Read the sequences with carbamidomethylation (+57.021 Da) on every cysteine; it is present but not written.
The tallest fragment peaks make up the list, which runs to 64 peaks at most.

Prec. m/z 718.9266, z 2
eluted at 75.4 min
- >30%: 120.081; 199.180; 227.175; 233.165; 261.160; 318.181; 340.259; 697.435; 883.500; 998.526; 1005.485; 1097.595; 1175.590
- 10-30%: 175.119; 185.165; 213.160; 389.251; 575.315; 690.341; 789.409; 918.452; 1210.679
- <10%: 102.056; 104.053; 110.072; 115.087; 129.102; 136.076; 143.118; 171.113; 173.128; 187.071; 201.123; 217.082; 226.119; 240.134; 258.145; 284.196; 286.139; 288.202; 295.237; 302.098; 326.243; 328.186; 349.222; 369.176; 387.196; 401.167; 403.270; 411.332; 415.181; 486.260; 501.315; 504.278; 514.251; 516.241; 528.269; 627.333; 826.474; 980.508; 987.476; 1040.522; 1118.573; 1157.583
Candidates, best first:
1. ILLVDGEPVGGVLR (prob. 99%)
Modifications: none
Theoretical neutral mass: 1435.8399 Da
Bond coverage: 9 of 13
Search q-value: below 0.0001
Protein match: Glutathione synthetase (gshB, Q1DGC3)
Protein positions: 215-228
Protein's organism: Myxococcus xanthus
Order not fixed by the main ion series: P8-V9, G10-V12
Labelled peaks: 102.056 is imm E, 175.119 is y1, 185.165 is int LV-CO, 187.071 is int GE, 199.180 is a2, 213.160 is int LV, 227.175 is b2, 288.202 is y2, 302.098 is int DGE, 326.243 is int LLV, 328.186 is int LVD, 340.259 is b3, 349.222 is y7^2+, 401.167 is int VDGE, 501.315 is y5, 697.435 is y7, 826.474 is y8, 883.500 is y9, 980.508 is y10-H2O, 998.526 is y10, 1097.595 is y11, 1210.679 is y12

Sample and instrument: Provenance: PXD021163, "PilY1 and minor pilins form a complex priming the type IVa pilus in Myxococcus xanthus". Organism: Myxococcus xanthus DK 1622. Recorded for this sample: strain: DK1622 derivative. Proteins were subjected to digestion with trypsin. The instrument was Q Exactive.